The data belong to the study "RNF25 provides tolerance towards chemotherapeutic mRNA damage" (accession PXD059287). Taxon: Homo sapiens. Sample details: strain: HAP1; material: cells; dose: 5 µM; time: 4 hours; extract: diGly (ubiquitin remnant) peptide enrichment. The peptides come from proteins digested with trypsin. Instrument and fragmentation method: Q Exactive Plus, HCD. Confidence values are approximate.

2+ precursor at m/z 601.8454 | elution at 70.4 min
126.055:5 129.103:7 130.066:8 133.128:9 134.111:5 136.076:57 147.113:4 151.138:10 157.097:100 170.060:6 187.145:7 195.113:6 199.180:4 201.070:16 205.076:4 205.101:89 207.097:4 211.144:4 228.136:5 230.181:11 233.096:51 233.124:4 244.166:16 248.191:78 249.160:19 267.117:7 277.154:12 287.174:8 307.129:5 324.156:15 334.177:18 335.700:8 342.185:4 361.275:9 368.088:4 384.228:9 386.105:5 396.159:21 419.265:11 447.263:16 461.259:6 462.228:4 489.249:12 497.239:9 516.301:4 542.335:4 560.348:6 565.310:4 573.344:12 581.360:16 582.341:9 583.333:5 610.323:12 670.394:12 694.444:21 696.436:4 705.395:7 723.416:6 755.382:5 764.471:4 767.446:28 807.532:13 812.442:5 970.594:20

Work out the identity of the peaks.
133.128 -> y1-H2O; 134.111 -> y1-NH3; 136.076 -> imm(Y); 151.138 -> y1; 205.101 -> a2; 211.144 -> int. IP; 230.181 -> y2-H2O; 233.096 -> b2; 248.191 -> y2; 249.160 -> int. YL-CO; 277.154 -> int. YL; 334.177 -> int. LGY; 361.275 -> y3; 396.159 -> b3; 447.263 -> int. YLLG; 581.360 -> y5; 694.444 -> y6; 807.532 -> y7; 970.594 -> y8

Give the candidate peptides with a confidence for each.
TMYLLGYIPK(+4.03) (99%)

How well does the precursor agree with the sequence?
+3.6 ppm, based on a calculated m/z of 601.8432.

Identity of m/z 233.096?
Peak at m/z 233.096, assigned b2: the first 2 residues (TM), charge 1+.

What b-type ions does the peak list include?
b2 and b3.

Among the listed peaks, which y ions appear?
y1, y2, y3, y5, y6, y7 and y8.